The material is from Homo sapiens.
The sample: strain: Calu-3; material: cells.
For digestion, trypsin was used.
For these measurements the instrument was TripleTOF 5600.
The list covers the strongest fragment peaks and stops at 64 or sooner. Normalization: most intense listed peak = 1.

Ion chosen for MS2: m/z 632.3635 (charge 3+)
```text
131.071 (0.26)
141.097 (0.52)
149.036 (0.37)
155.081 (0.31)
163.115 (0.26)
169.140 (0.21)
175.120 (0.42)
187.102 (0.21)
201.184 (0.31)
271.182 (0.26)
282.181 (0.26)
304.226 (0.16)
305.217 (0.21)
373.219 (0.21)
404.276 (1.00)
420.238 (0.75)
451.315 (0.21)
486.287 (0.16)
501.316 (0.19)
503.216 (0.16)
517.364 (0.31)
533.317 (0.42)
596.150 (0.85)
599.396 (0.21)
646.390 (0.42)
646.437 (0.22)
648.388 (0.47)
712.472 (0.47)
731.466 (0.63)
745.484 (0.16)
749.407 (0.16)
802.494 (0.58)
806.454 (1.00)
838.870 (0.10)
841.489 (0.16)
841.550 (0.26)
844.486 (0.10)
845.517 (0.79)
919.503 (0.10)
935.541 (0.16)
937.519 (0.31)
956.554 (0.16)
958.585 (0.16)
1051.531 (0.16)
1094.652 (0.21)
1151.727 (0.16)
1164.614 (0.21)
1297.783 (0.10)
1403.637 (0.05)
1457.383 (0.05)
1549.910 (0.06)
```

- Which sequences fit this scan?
  (itraq8)-VLDVNLMGTFNVIR (prob. 99%)

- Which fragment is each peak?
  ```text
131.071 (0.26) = ?
141.097 (0.52) = ?
149.036 (0.37) = ?
155.081 (0.31) = ?
163.115 (0.26) = ?
169.140 (0.21) = ?
175.120 (0.42) = y1
187.102 (0.21) = ?
201.184 (0.31) = ?
271.182 (0.26) = ?
282.181 (0.26) = ?
304.226 (0.16) = ?
305.217 (0.21) = ?
373.219 (0.21) = ?
404.276 (1.00) = b1
420.238 (0.75) = ?
451.315 (0.21) = ?
486.287 (0.16) = ?
501.316 (0.19) = y4
503.216 (0.16) = ?
517.364 (0.31) = b2
533.317 (0.42) = ?
596.150 (0.85) = ?
599.396 (0.21) = ?
646.390 (0.42) = ?
646.437 (0.22) = ?
648.388 (0.47) = y5
712.472 (0.47) = ?
731.466 (0.63) = b4
745.484 (0.16) = ?
749.407 (0.16) = ?
802.494 (0.58) = ?
806.454 (1.00) = y7
838.870 (0.10) = ?
841.489 (0.16) = ?
841.550 (0.26) = ?
844.486 (0.10) = ?
845.517 (0.79) = b5
919.503 (0.10) = ?
935.541 (0.16) = ?
937.519 (0.31) = ?
956.554 (0.16) = ?
958.585 (0.16) = b6
1051.531 (0.16) = ?
1094.652 (0.21) = ?
1151.727 (0.16) = ?
1164.614 (0.21) = y10
1297.783 (0.10) = ?
1403.637 (0.05) = ?
1457.383 (0.05) = ?
1549.910 (0.06) = ?
```

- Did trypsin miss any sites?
  Missed sites: 0.

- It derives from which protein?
  3-hydroxyacyl-CoA dehydrogenase type-2 (HSD17B10, Q99714), residues 117 to 130.